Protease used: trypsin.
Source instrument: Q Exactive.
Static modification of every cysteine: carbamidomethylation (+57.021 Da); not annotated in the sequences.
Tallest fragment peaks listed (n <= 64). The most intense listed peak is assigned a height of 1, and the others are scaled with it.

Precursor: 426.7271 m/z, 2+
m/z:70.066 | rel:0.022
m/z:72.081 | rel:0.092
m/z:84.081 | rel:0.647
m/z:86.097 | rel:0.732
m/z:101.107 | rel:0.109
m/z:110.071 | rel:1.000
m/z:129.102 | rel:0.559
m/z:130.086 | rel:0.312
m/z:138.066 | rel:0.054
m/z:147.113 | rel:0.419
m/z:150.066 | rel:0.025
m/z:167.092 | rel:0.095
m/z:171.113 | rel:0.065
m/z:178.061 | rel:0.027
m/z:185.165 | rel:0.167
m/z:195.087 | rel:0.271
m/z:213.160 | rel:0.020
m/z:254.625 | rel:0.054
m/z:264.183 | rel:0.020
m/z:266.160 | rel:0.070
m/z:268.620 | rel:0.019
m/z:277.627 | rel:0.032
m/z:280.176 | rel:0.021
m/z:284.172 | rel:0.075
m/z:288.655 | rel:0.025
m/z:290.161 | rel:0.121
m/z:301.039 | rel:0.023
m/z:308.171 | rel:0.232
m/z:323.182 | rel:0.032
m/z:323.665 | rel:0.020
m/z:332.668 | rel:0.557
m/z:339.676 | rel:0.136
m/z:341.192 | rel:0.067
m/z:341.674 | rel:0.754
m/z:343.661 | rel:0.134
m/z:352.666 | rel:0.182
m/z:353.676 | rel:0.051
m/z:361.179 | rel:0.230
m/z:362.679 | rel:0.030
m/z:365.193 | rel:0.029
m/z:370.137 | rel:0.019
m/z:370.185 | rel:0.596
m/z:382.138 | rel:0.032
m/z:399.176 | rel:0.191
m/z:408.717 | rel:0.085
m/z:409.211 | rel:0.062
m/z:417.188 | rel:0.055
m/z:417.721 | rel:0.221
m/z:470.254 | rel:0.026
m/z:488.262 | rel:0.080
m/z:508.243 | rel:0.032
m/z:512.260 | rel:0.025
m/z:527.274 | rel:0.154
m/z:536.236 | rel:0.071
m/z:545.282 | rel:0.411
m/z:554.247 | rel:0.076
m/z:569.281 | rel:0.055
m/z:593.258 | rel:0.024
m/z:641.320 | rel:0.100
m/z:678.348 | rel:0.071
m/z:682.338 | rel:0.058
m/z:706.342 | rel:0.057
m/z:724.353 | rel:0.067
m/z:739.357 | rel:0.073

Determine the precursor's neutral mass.
851.440 Da; that is (m/z − 1.00728) times 2.

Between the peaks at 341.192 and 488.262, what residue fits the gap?
A gap of 147.070 fits phenylalanine (F), residue mass 147.068.

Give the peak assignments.
147.11 y1 +K; 284.17 y2 +H; 341.19 y3 +G; 488.26 y4 +F; 545.28 y5 +G; 682.34 y6 +H; 341.67 y6(2+); 739.36 y7 +G; 370.19 y7(2+); 171.11 b2 +LG; 308.17 b3 +H; 365.19 b4 +G; 512.26 b5 +F; 569.28 b6 +G; 706.34 b7 +H; 353.68 b7(2+); 129.10 y1-H2O; 130.09 y1-NH3; 266.16 y2-H2O; 323.18 y3-H2O; 470.25 y4-H2O; 290.16 b3-H2O; 280.18 a3; 678.35 a7; 417.72 precursor-H2O(2+); 167.09 int GH-CO; 195.09 int GH; 399.18 int GHGF; 84.08 imm(K-NH3); 86.10 imm(L/I); 101.11 imm(K); 110.07 imm(H)

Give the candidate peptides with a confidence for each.
- LGHGFGHK	almost certain, 99%

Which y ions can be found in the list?
y1, y2, y3, y4, y5, y6 and y7.

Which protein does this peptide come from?
IP13321p (Dmel\CG15784, Q9W4C1), residues 186 to 193 (not unique: other genes encoding it, 1).

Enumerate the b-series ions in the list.
b2, b3, b4, b5, b6 and b7.

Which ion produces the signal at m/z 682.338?
Assignment for m/z 682.338: y6, i.e. the last 6 residues (HGFGHK), charge 1+.